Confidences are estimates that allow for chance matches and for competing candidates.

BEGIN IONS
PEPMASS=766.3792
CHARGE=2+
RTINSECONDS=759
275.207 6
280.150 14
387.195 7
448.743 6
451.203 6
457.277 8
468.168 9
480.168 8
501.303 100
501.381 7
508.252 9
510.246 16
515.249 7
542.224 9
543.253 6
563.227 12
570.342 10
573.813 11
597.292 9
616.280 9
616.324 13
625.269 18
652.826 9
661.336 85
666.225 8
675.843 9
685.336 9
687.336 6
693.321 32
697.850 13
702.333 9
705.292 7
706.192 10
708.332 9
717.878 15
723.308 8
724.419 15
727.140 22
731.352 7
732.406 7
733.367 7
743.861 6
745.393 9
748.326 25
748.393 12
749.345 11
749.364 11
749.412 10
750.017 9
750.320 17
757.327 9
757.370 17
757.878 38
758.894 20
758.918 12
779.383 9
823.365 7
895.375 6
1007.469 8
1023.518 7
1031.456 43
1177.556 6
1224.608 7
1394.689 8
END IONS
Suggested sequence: HAAVMDKYDPEKK
Confidence in the match: secure, 99%
Modified residues: none
Precursor mass error: -4.1 ppm
Bond coverage: 8 of 12
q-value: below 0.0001
Neutral mass: 1530.744 Da
Explained peaks: 501.303 y4+, 1031.456 b9+, 693.321 b12++, 625.269 b6+, 757.370 precursor-H2O++, 510.246 b5+, 616.324 y5+, 697.850 y12++, 779.383 y6+, 1394.689 y12+, 275.207 y2+

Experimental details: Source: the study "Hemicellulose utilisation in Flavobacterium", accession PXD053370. This one is from Flavobacterium sp. F52. Experimental condition: strain: DSM2064 (UW101); material: whole cells; medium: minimal A medium with xyloglucan. The proteins underwent trypsin digestion. Mass spectrometer: Orbitrap Fusion.